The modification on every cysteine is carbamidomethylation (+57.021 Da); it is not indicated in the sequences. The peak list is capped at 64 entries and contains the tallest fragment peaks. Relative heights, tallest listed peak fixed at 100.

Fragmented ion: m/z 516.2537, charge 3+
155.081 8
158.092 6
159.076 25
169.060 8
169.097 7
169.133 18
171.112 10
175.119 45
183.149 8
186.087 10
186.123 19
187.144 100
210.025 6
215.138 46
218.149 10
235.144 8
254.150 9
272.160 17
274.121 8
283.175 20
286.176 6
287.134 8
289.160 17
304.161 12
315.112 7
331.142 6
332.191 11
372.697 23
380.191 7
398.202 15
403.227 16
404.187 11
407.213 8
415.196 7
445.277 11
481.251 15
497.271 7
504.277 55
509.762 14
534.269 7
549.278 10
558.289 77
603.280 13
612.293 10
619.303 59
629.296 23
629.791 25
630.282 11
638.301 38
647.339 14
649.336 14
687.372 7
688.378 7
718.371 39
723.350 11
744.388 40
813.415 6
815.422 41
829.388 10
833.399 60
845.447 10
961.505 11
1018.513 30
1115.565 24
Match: TGICPGKDVDTVER, probability 0.99
Modifications: only the fixed ones | Elemental formula: C63H107N19O24S | Monoisotopic mass: 1545.7457 Da | Cleavages seen: 13 of 13 | From protein: Endonuclease III (nth, Q5LMI2) | Observed mass: 1545.739 Da
Fragment matches: 175.12 y1 | 304.16 y2 | 403.23 y3 | 504.28 y4 | 619.30 y5 | 718.37 y6 | 833.40 y7 | 481.25 y8^2+ | 1018.51 y9 | 509.76 y9^2+ | 1115.57 y10 | 558.29 y10^2+ | 638.30 y11^2+ | 723.35 y13^2+ | 159.08 b2 | 272.16 b3 | 829.39 b8 | 415.20 b8^2+ | 158.09 y1-NH3 | 287.13 y2-NH3 | 549.28 y10-H2O^2+ | 629.30 y11-H2O^2+ | 629.79 y11-NH3^2+ | 254.15 b3-H2O | 155.08 int(PG) | 171.11 int(GI) | 186.12 int(GK) | 274.12 int(IC) | 283.18 int(PGK) | 315.11 int(CPG) | 331.14 int(GIC) | 398.20 int(PGKD) | 497.27 int(PGKDV) | 612.29 int(PGKDVD)
Probable co-eluting peptide: TIAPSDLGGAK (2+, m/z 515.28): 215.14 b2 | 218.15 y2 | 286.18 b3 | 332.19 y4 | 445.28 y5 | 647.34 y7 | 744.39 y8 | 815.42 y9

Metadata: The study covers Alteromonas macleodii and Ruegeria pomeroyi DSS-3. Conditions of this sample: strain: DSS-3; material: cells; medium: acetate. Proteolysis was carried out with trypsin. Instrument used: Orbitrap Fusion.